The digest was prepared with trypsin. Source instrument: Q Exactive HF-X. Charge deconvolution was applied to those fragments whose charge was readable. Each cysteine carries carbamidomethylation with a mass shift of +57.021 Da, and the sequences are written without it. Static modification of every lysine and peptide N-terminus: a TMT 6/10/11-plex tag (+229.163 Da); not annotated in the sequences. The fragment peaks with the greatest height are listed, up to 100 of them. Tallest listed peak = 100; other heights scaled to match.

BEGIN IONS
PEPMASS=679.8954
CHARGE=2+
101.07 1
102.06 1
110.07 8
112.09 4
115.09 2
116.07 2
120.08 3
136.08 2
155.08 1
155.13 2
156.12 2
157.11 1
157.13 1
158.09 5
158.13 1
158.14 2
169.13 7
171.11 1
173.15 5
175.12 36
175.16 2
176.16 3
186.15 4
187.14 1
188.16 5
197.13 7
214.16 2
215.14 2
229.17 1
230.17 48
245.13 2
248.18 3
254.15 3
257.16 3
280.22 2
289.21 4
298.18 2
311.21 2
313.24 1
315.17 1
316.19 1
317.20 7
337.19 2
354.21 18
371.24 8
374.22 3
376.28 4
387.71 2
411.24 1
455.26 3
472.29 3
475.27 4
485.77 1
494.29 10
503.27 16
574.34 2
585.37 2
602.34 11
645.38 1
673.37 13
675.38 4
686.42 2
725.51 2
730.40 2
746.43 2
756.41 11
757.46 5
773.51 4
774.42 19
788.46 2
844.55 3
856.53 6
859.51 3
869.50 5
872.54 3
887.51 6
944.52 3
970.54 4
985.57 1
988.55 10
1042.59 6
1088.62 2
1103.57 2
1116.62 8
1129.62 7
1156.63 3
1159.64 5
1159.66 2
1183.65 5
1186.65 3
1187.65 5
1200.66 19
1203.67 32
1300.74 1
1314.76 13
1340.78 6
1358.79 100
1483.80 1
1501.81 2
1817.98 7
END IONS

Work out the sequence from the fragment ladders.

The precursor ion at m/z 679.8954 carries charge 2+, so its neutral mass is 1357.776 Da.

y ladder (C-terminus first), start = water + proton (19.018):
y1 175.12: +156.10 = R
y3 371.24: +196.12 = a gap consistent with P + V
y4 472.29: +101.05 = T
y5 585.37: +113.08 = L/I
y6 686.42: +101.05 = T
y7 757.46: +71.04 = A
y8 856.53: +99.07 = V
y9 985.57: +129.04 = E
y10 1042.59: +57.02 = G
From the end of the y ladder to the whole peptide (MH+): 316.19 = S with the terminal +229.16

b ladder as read from the N-terminus, with a proton (1.007) as the base:
b1 317.20: +316.19 = S with the terminal +229.16
b2 374.22: +57.02 = G
b3 503.27: +129.05 = E
b4 602.34: +99.07 = V
b5 673.37: +71.03 = A
b6 774.42: +101.05 = T
b7 887.51: +113.09 = L/I
b8 988.55: +101.04 = T
End of the b ladder to MH+ - H2O: 352.22 = an open gap

Sequence with mass gaps: SGEVATLT[gap 196.12]R. I and L are not distinguished.

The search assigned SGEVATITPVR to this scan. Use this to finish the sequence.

196.12 Da is PV, whose residues add up to 196.121.
The peptide's calculated mass is 1357.777 Da.

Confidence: 99%
Interpreted peaks: 102.06 -> immonium E; 112.09 -> immonium R-NH3; 157.11 -> y1-H2O; 158.09 -> y1-NH3; 175.12 -> y1; 230.17 -> cleaved tag; 257.16 -> y2-NH3; 289.21 -> a1; 298.18 -> TPV internal; 316.19 -> TIT internal; 317.20 -> b1; 354.21 -> y3-NH3; 371.24 -> y3; 374.22 -> b2; 455.26 -> y4-NH3; 472.29 -> y4; 475.27 -> a3; 503.27 -> b3; 574.34 -> a4; 585.37 -> y5; 602.34 -> b4; 645.38 -> a5; 673.37 -> b5; 686.42 -> y6; 746.43 -> a6; 756.41 -> b6-H2O; 757.46 -> y7; 774.42 -> b6; 856.53 -> y8; 859.51 -> a7; 869.50 -> b7-H2O; 887.51 -> b7; 970.54 -> b8-H2O; 985.57 -> y9; 988.55 -> b8; 1042.59 -> y10; 1358.79 -> p